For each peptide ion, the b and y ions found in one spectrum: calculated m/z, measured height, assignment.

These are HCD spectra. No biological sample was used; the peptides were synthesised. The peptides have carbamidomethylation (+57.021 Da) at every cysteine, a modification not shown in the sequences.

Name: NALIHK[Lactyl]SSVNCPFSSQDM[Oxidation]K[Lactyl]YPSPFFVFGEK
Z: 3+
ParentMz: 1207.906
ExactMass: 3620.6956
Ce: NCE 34
masses: [147.113, 186.087, 299.171, 333.177, 480.245, 549.314, 579.314, 726.382, 749.430, 836.462, 923.495, 970.503, 1022.563, 1057.535, 1136.606, 1154.588, 1317.651]
heights: [13, 17, 30, 35, 71, 23, 30, 24, 42, 23, 15, 58, 13, 18, 23, 100, 23]
annotation: ["y1+", "b2+", "b3+", "y3+", "y4+", "b5+", "y5+", "y6+", "b6+", "b7+", "b8+", "y8+", "b9+", "y9+", "b10+", "y10+", "y11+"]

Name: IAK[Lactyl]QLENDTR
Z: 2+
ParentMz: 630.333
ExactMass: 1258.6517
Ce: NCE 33
masses: [175.119, 185.128, 276.167, 385.245, 391.194, 505.237, 513.303, 538.273, 573.791, 626.387, 634.279, 747.363, 875.422, 1075.538, 1146.575]
heights: [28, 12, 73, 41, 5, 23, 9, 16, 1, 1, 47, 92, 100, 47, 33]
annotation: ["y1+", "b2+", "y2+", "b3+", "y3+", "y4+", "b4+", "y8++", "y9++", "b5+", "y5+", "y6+", "y7+", "y8+", "y9+"]

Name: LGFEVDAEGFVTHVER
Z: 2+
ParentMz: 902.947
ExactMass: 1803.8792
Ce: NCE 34
masses: [171.113, 175.119, 304.162, 318.181, 403.230, 447.224, 540.289, 641.337, 661.319, 740.405, 744.360, 887.473, 944.495, 1073.537, 1144.575, 1259.601, 1358.670, 1487.713]
heights: [7, 42, 10, 16, 9, 21, 16, 31, 3, 17, 6, 11, 75, 47, 58, 100, 48, 19]
annotation: ["b2+", "y1+", "y2+", "b3+", "y3+", "b4+", "y4+", "y5+", "b6+", "y6+", "y13++", "y7+", "y8+", "y9+", "y10+", "y11+", "y12+", "y13+"]

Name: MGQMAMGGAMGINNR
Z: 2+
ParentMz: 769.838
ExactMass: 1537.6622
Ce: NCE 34
masses: [175.119, 189.069, 317.128, 403.205, 519.205, 573.310, 704.351, 832.409, 889.431, 1020.471, 1091.508, 1222.549]
heights: [43, 11, 45, 10, 11, 12, 14, 26, 100, 78, 65, 33]
annotation: ["y1+", "b2+", "b3+", "y3+", "b5+", "y5+", "y6+", "y8+", "y9+", "y10+", "y11+", "y12+"]

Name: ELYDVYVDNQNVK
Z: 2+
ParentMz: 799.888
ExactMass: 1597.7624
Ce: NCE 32
masses: [147.113, 243.134, 246.181, 359.180, 360.224, 488.283, 521.224, 602.326, 620.293, 717.353, 816.421, 882.424, 979.484, 1078.553, 1193.580, 1452.664]
heights: [100, 54, 5, 2, 11, 10, 26, 24, 15, 42, 52, 1, 94, 24, 25, 1]
annotation: ["y1+", "b2+", "y2+", "y6++", "y3+", "y4+", "b4+", "y5+", "b5+", "y6+", "y7+", "b7+", "y8+", "y9+", "y10+", "b12+"]

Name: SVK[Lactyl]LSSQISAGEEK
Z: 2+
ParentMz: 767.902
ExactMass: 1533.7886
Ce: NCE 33
masses: [147.113, 187.108, 276.155, 387.224, 462.219, 500.308, 533.257, 620.289, 674.372, 674.851, 733.373, 861.431, 948.463, 1035.495, 1148.579, 1348.695]
heights: [12, 9, 7, 62, 18, 5, 13, 35, 3, 4, 19, 7, 33, 100, 62, 15]
annotation: ["y1+", "b2+", "y2+", "b3+", "y4+", "b4+", "y5+", "y6+", "b6+", "y12++", "y7+", "y8+", "y9+", "y10+", "y11+", "y12+"]

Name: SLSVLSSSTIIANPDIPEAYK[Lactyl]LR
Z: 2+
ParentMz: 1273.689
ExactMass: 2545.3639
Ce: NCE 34
masses: [175.119, 201.123, 288.155, 288.203, 387.224, 488.319, 500.308, 587.340, 651.382, 674.372, 722.420, 851.462, 862.452, 948.515, 975.536, 1061.599, 1176.626, 1273.679, 1273.700, 1387.722, 1458.759, 1571.843, 1684.927, 1785.974, 1873.007, 1960.039]
heights: [15, 12, 11, 5, 12, 8, 9, 4, 6, 4, 17, 3, 2, 80, 3, 70, 6, 100, 100, 41, 53, 46, 10, 6, 4, 4]
annotation: ["y1+", "b2+", "b3+", "y2+", "b4+", "y3+", "b5+", "b6+", "y4+", "b7+", "y5+", "y6+", "b9+", "y7+", "b10+", "y8+", "y9+", "y10+", "b13+", "y11+", "y12+", "y13+", "y14+", "y15+", "y16+", "y17+"]

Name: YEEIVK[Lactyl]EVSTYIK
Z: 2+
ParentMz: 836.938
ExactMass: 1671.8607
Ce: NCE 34
masses: [147.113, 260.197, 293.113, 422.156, 423.260, 520.287, 524.308, 535.240, 569.821, 611.340, 634.308, 710.408, 839.451, 963.467, 1039.567, 1138.635, 1251.719, 1380.762, 1509.805]
heights: [20, 14, 100, 77, 12, 3, 18, 14, 4, 32, 3, 23, 44, 3, 63, 52, 19, 17, 3]
annotation: ["y1+", "y2+", "b2+", "b3+", "y3+", "y8++", "y4+", "b4+", "y9++", "y5+", "b5+", "y6+", "y7+", "b7+", "y8+", "y9+", "y10+", "y11+", "y12+"]

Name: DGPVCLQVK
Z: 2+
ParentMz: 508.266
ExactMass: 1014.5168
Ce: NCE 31
masses: [147.113, 173.056, 244.166, 246.181, 270.108, 369.177, 373.715, 374.240, 422.241, 450.752, 487.324, 642.292, 647.354, 746.423, 770.350, 843.476, 869.419]
heights: [53, 11, 7, 14, 23, 14, 1, 16, 81, 12, 16, 2, 100, 51, 1, 18, 1]
annotation: ["y1+", "b2+", "y4++", "y2+", "b3+", "b4+", "y6++", "y3+", "y7++", "y8++", "y4+", "b6+", "y5+", "y6+", "b7+", "y7+", "b8+"]

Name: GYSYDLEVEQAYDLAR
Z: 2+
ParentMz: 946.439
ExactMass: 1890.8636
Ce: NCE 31
masses: [175.119, 221.092, 246.156, 308.124, 359.240, 474.267, 483.238, 586.214, 637.330, 653.836, 699.298, 708.367, 711.349, 836.426, 965.469, 1056.452, 1064.537, 1184.511, 1193.580, 1306.664, 1421.691, 1584.754, 1671.786]
heights: [100, 37, 39, 36, 32, 32, 11, 19, 31, 4, 18, 18, 4, 76, 90, 5, 61, 12, 61, 27, 47, 1, 3]
annotation: ["y1+", "b2+", "y2+", "b3+", "y3+", "y4+", "y8++", "b5+", "y5+", "y11++", "b6+", "y6+", "y12++", "y7+", "y8+", "b9+", "y9+", "b10+", "y10+", "y11+", "y12+", "y13+", "y14+"]

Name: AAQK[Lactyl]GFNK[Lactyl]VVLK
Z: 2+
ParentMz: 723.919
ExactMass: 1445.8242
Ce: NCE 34
masses: [143.081, 147.113, 260.197, 271.140, 359.265, 458.334, 471.256, 495.256, 528.278, 588.853, 652.882, 658.450, 675.346, 772.493, 919.561, 976.583, 989.505, 1088.573, 1176.699, 1304.757]
heights: [21, 28, 33, 21, 25, 13, 11, 3, 5, 9, 3, 12, 21, 27, 20, 100, 5, 6, 43, 6]
annotation: ["b2+", "y1+", "y2+", "b3+", "y3+", "y4+", "b4+", "b8++", "b5+", "y9++", "y10++", "y5+", "b6+", "y6+", "y7+", "y8+", "b8+", "b9+", "y9+", "y10+"]

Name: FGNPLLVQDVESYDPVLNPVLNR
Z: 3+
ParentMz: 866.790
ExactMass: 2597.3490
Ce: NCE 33
masses: [175.119, 205.097, 289.162, 299.687, 319.140, 356.709, 402.246, 416.193, 501.314, 511.311, 529.277, 598.367, 642.361, 712.410, 741.429, 825.494, 869.488, 924.562, 984.515, 1021.615, 1083.583, 1136.642, 1212.626, 1299.706, 1386.738, 1462.721, 1515.780, 1577.748, 1614.849, 1729.875]
heights: [13, 3, 6, 5, 7, 1, 8, 3, 3, 14, 9, 58, 17, 54, 14, 50, 5, 11, 5, 100, 4, 22, 2, 5, 7, 1, 4, 2, 1, 1]
annotation: ["y1+", "b2+", "y2+", "y5++", "b3+", "y6++", "y3+", "b4+", "y4+", "y9++", "b5+", "y5+", "b6+", "y6+", "b7+", "y7+", "b8+", "y8+", "b9+", "y9+", "b10+", "y10+", "b11+", "y11+", "y12+", "b13+", "y13+", "b14+", "y14+", "y15+"]

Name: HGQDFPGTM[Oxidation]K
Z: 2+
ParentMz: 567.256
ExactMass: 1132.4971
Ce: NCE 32
masses: [147.113, 195.088, 294.148, 323.146, 395.196, 420.685, 438.173, 452.217, 549.270, 585.242, 682.294, 696.339, 739.316, 811.365, 840.363, 939.424, 987.399, 996.445]
heights: [41, 100, 31, 8, 12, 2, 55, 10, 65, 70, 5, 21, 17, 8, 18, 12, 8, 29]
annotation: ["y1+", "b2+", "y2+", "b3+", "y3+", "b8++", "b4+", "y4+", "y5+", "b5+", "b6+", "y6+", "b7+", "y7+", "b8+", "y8+", "b9+", "y9+"]